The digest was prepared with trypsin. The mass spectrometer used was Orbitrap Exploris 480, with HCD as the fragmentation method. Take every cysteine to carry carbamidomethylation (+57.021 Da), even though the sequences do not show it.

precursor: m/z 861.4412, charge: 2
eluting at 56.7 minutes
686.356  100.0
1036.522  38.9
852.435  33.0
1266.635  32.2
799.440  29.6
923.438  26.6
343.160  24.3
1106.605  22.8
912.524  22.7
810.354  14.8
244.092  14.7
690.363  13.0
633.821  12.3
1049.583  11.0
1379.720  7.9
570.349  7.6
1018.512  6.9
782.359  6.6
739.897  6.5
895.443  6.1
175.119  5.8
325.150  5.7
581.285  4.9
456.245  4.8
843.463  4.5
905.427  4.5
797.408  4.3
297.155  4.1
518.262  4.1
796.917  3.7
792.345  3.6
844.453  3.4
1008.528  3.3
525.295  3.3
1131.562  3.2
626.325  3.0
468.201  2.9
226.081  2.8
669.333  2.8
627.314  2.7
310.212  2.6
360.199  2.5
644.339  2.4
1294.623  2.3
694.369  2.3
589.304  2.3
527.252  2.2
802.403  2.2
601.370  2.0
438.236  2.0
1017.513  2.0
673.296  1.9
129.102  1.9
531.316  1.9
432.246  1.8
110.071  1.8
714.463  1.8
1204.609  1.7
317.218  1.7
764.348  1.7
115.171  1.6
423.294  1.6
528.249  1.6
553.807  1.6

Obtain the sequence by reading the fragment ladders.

Precursor m/z 861.4412 at 2+ works out to 1720.868 Da neutral mass.

Here is the y series, read from the C-terminus and starting from water plus a proton (19.018):
y1 175.119: +156.101 = R
y3 360.199: +185.080 = a gap that may be A + N, or G + Q (this step gives no order)
y5 518.262: +158.063 = a gap that may be A + S, or G + T (this step gives no order)
y6 589.304: +71.042 = A
y7 686.356: +97.052 = P
y8 799.440: +113.084 = L/I
y9 912.524: +113.084 = L/I
y10 1049.583: +137.059 = H
y11 1106.605: +57.022 = G
y12 1266.635: +160.030 = C(+57.02)
y13 1379.720: +113.085 = L/I
Intact peptide (MH+) less the final y ion: 342.16 = a gap, not read here

The b ladder begins at 1.007 (a proton) and is read from the N-terminus:
b2 244.092: +243.085 = a gap that may be D + Q, or E + N, or G + W (this step gives no order)
b3 343.160: +99.068 = V
b4 456.245: +113.085 = L/I
b6 673.296: +217.051 = a gap that may be C(+57.02) + G (this step gives no order)
b7 810.354: +137.058 = H
b8 923.438: +113.084 = L/I
b9 1036.522: +113.084 = L/I
b11 1204.609: +168.087 = a gap that may be A + P (this step gives no order)

That gives (243.085 Da)VLCGHLLPA(158.063 Da)(185.080 Da)R; these steps do not settle the rest. L = Leu or Ile.

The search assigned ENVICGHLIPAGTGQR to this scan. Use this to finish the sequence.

The gap of 243.085 is EN, calculated 243.086.
The gap of 158.063 is GT, calculated 158.069.
The gap of 185.080 is GQ, calculated 185.080.
Total: 1720.868 Da calculated, 1720.868 Da from the precursor.

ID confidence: firm
Assignments: immonium H 110.071, y1 175.119, b2-H2O 226.081, b2 244.092, b3-H2O 325.150, b3 343.160, y3 360.199, b4-H2O 438.236, b4 456.245, internal ICGH 468.201, y5 518.262, y10^2 525.295, y11^2 553.807, y6 589.304, y12^2 633.821, y7-NH3 669.333, b6 673.296, y7 686.356, y13^2 690.363, y14^2 739.897, a7 782.359, b7-H2O 792.345, y15^2 796.917, y8 799.440, b7 810.354, precursor-H2O^2 852.435, a8 895.443, b8-H2O 905.427, y9 912.524, b8 923.438, a9 1008.528, b9-H2O 1018.512, b9 1036.522, y10 1049.583, y11 1106.605, b11 1204.609, y12 1266.635, y13 1379.720
Probably co-isolated: ITNTYNSNDAVVLDGK, charge 2, m/z 862.43; its peaks: y4 432.246, y5 531.316, y10 1017.513, y11 1131.562, y12 1294.623